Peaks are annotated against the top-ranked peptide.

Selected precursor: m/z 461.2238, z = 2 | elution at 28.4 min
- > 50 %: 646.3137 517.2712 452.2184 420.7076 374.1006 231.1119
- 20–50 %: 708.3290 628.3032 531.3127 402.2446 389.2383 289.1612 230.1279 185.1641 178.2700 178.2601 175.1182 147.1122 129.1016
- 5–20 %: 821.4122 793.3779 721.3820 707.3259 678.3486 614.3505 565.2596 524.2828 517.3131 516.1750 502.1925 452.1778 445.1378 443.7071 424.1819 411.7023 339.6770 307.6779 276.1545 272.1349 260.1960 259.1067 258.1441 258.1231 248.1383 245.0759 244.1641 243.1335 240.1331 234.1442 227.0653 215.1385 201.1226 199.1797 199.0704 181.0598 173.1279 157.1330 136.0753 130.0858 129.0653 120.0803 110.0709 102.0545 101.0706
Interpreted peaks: {"a1": 101.0706, "immonium E": 102.0545, "immonium F": 120.0803, "y1": 175.1182, "a2": 248.1383, "b2-H2O": 258.1231, "b2-NH3": 259.1067, "y2-NH3": 272.1349, "y2": 289.1612, "y3": 402.2446, "precursor-H2O²⁺": 452.2184, "b4-H2O": 502.1925, "y4": 517.2712, "y5-H2O": 628.3032, "y5": 646.3137, "y6": 793.3779}
Best match: QFEDLNR
Confidence in the match: secure
PTMs: none; Elemental formula: C39H60N12O14; Intensity explained: 37%; Backbone bonds with an ion: 6 of 6; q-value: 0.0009; Observed mass: 920.433 Da; Residues the ladder does not order: none

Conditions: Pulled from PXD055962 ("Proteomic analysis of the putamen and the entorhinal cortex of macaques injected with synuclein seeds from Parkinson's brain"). Sample conditions: organism: Papio (baboon). Digested with trypsin. MS/MS on Orbitrap Fusion Lumos, fragmentation by HCD.